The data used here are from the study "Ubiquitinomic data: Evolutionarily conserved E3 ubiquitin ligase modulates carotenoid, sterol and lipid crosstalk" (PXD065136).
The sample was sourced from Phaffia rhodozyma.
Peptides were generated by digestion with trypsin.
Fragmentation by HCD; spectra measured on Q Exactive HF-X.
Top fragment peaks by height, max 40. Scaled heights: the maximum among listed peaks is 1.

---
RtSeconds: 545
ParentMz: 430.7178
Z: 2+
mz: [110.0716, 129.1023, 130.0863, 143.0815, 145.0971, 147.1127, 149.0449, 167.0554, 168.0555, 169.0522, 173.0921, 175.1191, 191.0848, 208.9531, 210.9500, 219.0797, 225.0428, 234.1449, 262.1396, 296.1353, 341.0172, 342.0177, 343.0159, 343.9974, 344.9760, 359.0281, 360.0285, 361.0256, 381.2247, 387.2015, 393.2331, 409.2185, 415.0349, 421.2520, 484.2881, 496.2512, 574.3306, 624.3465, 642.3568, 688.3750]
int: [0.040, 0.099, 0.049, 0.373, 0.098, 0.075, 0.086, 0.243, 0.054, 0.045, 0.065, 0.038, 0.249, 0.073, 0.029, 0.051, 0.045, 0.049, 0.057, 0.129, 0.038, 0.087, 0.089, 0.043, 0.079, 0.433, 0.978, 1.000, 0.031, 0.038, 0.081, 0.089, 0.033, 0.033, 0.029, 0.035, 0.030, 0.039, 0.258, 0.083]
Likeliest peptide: SMGTHISK
Confidence in the match: 99%
Modified residues: none | Calculated mass: 859.4222 Da | Share of listed intensity explained: 18% | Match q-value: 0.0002 | Organism: Phaffia rhodozyma
Assigned peaks: 110.0716 = imm. H; 129.1023 = y1-H2O; 130.0863 = y1-NH3; 147.1127 = y1; 191.0848 = a2; 219.0797 = b2; 234.1449 = y2; 387.2015 = y7++; 484.2881 = y4; 624.3465 = y6-H2O; 642.3568 = y6